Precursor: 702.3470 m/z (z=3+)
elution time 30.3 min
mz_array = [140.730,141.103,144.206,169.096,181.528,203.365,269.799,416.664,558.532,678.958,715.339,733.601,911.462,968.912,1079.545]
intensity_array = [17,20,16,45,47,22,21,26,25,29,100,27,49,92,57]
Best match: SSGAAPAPASASAPAPVPGGEAER (confidence 60%) / something unlisted (confidence 40%)
Neutral mass: 2104.019 Da
Fragment annotation: {"715.34": "y(7)", "911.46": "y(9)", "1079.55": "y(11)"}

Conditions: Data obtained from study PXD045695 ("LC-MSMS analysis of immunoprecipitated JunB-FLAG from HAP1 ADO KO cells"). Derived from Homo sapiens. Flag-Trap immunoprecipitation of JUNB-FLAG, on-bead reduction (DTT), alkylation (chloroacetamide), overnight Arg-C digestion, C18 desalting; nanoLC (Ultimate 3000, EASY-spray) coupled to Orbitrap Eclipse, label-free DDA. Sample conditions: strain: HAP1; material: cells; genotype: ADO knockout, transfected with JUNB-FLAG plasmid; health: chronic myelogenous leukemia derived cell line; treatment: non-targeting control siRNA; dose: 25 nM siRNA; medium: IMDM; extract: JUNB-FLAG immunoprecipitation (Flag-Trap), Arg-C digest. MS/MS on Orbitrap Eclipse, fragmentation by HCD.